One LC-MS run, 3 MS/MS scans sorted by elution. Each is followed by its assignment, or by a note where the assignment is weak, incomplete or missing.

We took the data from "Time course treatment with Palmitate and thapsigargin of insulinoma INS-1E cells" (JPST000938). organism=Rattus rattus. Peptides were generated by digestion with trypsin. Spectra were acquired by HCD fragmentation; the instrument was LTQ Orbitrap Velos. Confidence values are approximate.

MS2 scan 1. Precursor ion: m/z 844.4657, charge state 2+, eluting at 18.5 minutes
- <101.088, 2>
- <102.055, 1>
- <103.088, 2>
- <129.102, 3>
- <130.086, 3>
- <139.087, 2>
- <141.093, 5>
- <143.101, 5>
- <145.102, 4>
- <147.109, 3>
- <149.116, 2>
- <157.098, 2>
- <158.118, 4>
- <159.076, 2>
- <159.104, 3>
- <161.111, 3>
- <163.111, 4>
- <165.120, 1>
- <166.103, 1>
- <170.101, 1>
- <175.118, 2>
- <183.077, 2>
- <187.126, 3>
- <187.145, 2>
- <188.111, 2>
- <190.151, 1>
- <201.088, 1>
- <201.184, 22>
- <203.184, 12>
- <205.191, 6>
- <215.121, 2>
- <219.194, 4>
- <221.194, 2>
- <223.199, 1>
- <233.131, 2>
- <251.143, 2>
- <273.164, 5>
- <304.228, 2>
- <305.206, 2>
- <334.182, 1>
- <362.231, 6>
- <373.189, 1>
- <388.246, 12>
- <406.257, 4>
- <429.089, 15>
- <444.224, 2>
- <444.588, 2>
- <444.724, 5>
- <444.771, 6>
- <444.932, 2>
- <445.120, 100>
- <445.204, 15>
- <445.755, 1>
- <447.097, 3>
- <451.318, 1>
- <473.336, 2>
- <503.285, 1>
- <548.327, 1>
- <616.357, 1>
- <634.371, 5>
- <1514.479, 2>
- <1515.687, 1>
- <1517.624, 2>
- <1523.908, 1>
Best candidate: none found

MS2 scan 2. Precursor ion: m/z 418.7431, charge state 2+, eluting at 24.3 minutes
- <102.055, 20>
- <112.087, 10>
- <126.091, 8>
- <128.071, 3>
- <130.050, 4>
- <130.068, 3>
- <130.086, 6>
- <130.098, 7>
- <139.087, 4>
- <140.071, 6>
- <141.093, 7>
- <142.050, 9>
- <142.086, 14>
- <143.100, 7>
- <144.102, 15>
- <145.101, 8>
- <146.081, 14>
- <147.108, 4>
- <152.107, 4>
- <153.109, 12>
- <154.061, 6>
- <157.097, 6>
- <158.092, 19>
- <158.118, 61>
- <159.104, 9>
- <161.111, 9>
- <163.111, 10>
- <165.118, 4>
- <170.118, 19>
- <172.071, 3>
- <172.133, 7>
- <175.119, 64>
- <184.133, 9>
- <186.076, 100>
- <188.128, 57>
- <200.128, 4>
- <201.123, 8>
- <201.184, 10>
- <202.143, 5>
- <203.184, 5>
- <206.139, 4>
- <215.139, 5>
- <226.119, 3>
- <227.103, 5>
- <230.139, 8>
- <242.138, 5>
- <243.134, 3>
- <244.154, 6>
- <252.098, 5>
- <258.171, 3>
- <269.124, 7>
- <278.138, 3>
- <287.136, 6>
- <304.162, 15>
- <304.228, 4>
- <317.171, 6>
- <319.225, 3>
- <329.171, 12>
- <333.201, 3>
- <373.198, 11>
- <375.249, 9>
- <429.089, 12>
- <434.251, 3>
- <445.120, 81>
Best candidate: not identified

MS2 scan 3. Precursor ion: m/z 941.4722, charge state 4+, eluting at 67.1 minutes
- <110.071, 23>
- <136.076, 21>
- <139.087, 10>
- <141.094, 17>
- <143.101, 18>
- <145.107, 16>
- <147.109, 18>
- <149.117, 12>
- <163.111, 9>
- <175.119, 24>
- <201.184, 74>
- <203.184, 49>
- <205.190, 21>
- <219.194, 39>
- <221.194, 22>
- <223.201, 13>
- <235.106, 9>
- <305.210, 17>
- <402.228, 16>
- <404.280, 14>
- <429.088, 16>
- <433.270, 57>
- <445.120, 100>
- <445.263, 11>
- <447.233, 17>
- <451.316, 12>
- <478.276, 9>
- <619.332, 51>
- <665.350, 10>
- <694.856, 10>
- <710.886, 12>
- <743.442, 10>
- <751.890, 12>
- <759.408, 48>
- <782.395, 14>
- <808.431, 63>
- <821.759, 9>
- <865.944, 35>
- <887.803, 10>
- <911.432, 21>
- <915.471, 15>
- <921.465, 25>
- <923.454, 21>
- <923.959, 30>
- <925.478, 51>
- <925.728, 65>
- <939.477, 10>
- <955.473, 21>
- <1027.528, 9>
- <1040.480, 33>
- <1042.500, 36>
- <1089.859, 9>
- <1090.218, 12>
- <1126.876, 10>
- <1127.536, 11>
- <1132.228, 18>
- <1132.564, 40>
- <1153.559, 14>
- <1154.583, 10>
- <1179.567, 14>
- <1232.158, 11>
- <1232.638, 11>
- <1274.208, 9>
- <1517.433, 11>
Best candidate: [iTRAQ8plex]-QADYEELM[Oxidation]GQK[iTRAQ8plex]DDLNSQLQESLRANSR
Confidence: near certain
Assignments: [(136.076, "imm(Y)"), (175.119, "y1"), (305.210, "intact tag"), (402.228, "y7++"), (433.270, "b1"), (447.233, "y4"), (619.332, "b3"), (694.856, "y12++"), (751.890, "y13++"), (782.395, "b4"), (808.431, "y14++"), (821.759, "y19+++"), (865.944, "y15++"), (911.432, "b5"), (915.471, "y8-NH3"), (923.454, "y16++"), (923.959, "y16++ iso1"), (925.478, "precursor-CH4SO++++"), (925.728, "precursor-CH4SO++++ iso1"), (1040.480, "b6"), (1153.559, "b7"), (1179.567, "b15-NH3++"), (1232.158, "y19++")]